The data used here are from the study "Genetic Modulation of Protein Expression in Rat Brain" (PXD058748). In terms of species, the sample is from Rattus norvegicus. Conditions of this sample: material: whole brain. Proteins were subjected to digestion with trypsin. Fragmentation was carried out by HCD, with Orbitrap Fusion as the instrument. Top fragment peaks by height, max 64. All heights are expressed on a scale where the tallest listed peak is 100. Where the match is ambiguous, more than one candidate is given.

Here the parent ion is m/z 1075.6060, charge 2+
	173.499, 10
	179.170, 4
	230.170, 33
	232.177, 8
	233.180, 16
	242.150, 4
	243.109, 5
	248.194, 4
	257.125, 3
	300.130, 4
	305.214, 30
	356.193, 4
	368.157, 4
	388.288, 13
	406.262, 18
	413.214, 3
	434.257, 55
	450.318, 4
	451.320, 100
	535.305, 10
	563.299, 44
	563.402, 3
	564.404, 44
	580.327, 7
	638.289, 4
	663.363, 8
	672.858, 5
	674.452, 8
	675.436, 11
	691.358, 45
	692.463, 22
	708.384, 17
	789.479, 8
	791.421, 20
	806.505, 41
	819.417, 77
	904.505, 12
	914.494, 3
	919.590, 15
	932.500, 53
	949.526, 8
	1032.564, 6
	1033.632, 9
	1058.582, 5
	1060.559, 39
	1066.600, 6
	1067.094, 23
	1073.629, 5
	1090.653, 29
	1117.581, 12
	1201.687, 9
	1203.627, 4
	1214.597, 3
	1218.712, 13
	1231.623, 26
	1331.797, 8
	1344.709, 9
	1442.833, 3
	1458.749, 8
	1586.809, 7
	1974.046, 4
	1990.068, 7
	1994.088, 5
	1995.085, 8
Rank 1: [+304.2071]-EEQQLQGNINQLK[+304.2071]
Assignment confidence: near certain, 99%
Also possible: none
Mods: a TMTpro tag on the N-terminus and a TMTpro tag on K13
Formula: C80[13C]14H158N22[15N]4O30
Theoretical neutral mass: 2149.1988 Da
Mass error: -0.6 ppm
Share of listed intensity explained: 84%
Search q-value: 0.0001
Protein match: Early endosome antigen 1 (Eea1, A0A8I6AIN6)
Species: Rattus norvegicus
Residues the ladder does not order: none
Peak identities: 451.320 is y1; 819.417 is b4; 434.257 is b1; 932.500 is b5; 691.358 is b3; 563.299 is b2; 564.404 is y2; 806.505 is y4; 1060.559 is b6; 305.214 is whole tag; 1090.653 is y7; 1231.623 is b8; 1067.094 is precursor-NH3++; 692.463 is y3; 791.421 is a4; 406.262 is a1; 919.590 is y5; 1218.712 is y8; 904.505 is a5; 1117.581 is b7; 675.436 is y3-NH3; 535.305 is a2; 1201.687 is y8-NH3; 1344.709 is b9; 1033.632 is y6; 663.363 is a3; 674.452 is y3-H2O; 789.479 is y4-NH3; 1331.797 is y9; 1458.749 is b10; 1586.809 is b11; 1032.564 is a6; 1066.600 is precursor-H2O++; 1073.629 is y7-NH3; 243.109 is int NQ; 242.150 is int QL; 1203.627 is a8; 356.193 is int INQ; 300.130 is int QGN; 1214.597 is b8-NH3; 1442.833 is y10-NH3; 413.214 is int LQGN; 257.125 is int QQ; 914.494 is b5-H2O